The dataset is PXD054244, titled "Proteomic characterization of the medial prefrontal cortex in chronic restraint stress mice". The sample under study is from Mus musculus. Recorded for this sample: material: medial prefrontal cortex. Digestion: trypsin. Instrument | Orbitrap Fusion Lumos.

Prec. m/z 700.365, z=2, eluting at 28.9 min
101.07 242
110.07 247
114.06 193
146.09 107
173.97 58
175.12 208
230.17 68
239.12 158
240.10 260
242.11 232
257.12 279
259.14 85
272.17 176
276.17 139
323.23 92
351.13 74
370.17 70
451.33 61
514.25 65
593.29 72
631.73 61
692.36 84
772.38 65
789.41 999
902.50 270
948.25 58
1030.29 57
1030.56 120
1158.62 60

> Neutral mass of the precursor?
1398.715 Da = 2 × (m/z − 1.00728).

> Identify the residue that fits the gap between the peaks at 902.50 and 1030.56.
The peaks are 128.06 apart, matching glutamine (Q) with residue mass 128.06.

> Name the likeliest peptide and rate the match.
  [Acetyl]-AQQQLPVSTETR: 0.99

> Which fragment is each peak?
789.41 y7; 257.12 int QQ; 902.50 y8; 101.07 imm. Q; 242.11 b2; 175.12 y1; 114.06 b1; 276.17 y2; 1030.56 y9; 259.14 y2-NH3; 692.36 y6; 593.29 y5; 370.17 b3; 772.38 y7-NH3; 1158.62 y10

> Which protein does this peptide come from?
Dedicator of cytokinesis 9 (Dock9, E9QMR2), residues 2 to 13.

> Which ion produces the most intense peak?
At m/z 789.41 the ion is y7, which denotes the last 7 residues (PVSTETR), charge 1+.

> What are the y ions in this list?
y1, y2, y5, y6, y7, y8, y9 and y10.

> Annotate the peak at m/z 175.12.
m/z 175.12, ion y1, the last residue (R), charge 1+.